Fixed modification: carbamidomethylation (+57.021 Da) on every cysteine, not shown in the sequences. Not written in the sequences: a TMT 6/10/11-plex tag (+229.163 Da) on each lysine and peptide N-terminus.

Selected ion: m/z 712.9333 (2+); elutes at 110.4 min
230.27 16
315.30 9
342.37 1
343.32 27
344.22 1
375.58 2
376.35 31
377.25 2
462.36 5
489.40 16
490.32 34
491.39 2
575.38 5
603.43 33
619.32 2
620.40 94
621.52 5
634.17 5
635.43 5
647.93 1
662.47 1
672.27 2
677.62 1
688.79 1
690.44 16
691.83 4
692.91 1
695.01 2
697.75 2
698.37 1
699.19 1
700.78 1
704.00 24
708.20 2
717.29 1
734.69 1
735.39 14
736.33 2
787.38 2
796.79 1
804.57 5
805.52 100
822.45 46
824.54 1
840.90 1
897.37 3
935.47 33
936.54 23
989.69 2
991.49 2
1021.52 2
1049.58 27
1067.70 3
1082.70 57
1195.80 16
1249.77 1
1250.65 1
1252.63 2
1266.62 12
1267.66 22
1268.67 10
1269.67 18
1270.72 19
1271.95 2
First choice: LFLSDMIK
Confidence in the match: 0.99
Runners-up: -
Modified residues: only the fixed ones
Elemental formula: C61[13C]8H115N11[15N]2O16S
Theoretical neutral mass: 1423.8515 Da
Precursor mass error: +0.4 ppm
Bond coverage: 7 of 7
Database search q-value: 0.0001
From protein: Neurobeachin (Nbea, Q9EPN1)
Residues: 857-864
Protein's organism: Mus musculus
Neutral mass: 1423.852 Da
Stretches of unproven order: none
Annotated peaks: a1 315.30; b1 343.32; y1 376.35; y1 13C 377.25; a2 462.36; y2 489.40; b2 490.32; b2 13C 491.39; a3 575.38; b3 603.43; y3 620.40; y3 13C 621.52; b4 690.44; p-H2O²⁺ 704.00; y4 735.39; y4 13C 736.33; y5-H2O 804.57; b5 805.52; y5 822.45; y6 935.47; b6 936.54; a7 1021.52; b7 1049.58; y7 1082.70

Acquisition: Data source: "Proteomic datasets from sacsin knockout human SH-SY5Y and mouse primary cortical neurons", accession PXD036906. The origin of the sample is Mus musculus. Protein cleavage by trypsin. Fragmentation type: CID. Fragment tolerance: 0.5 m/z.